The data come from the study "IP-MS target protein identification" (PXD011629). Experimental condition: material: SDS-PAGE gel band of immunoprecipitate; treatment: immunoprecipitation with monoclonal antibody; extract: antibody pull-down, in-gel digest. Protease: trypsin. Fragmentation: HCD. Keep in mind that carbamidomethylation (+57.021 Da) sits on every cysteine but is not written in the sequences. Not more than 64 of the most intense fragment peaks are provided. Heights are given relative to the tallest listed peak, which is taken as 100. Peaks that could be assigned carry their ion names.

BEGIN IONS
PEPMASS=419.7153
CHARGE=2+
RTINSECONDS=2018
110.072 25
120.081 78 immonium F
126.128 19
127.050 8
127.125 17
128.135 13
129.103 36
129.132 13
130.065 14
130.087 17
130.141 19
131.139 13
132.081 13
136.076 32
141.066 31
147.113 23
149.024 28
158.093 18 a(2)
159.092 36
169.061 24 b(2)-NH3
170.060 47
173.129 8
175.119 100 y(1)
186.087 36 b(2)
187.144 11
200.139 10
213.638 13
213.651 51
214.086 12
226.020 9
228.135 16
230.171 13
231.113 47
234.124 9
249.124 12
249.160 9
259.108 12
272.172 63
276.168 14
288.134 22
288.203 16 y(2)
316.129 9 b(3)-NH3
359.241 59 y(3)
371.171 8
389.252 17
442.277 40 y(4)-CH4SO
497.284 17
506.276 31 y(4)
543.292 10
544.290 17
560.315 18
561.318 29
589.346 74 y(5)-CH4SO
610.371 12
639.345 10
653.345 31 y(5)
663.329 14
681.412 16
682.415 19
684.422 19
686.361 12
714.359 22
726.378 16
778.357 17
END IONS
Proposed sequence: ANFM[+15.9949]AIR (confidence 0.99)
Modifications: oxidation on M4; Molecular formula: C36H59N11O10S; Monoisotopic mass: 837.4167 Da; Precursor error: -0.8 ppm; Matched intensity: 34%; Bonds covered: 5 of 6; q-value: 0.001; From protein: Golgi SNAP receptor complex member 1 (GOSR1, O95249); Protein positions: 127-133; Measured neutral mass: 837.416 Da; Stretches of unproven order: A1-N2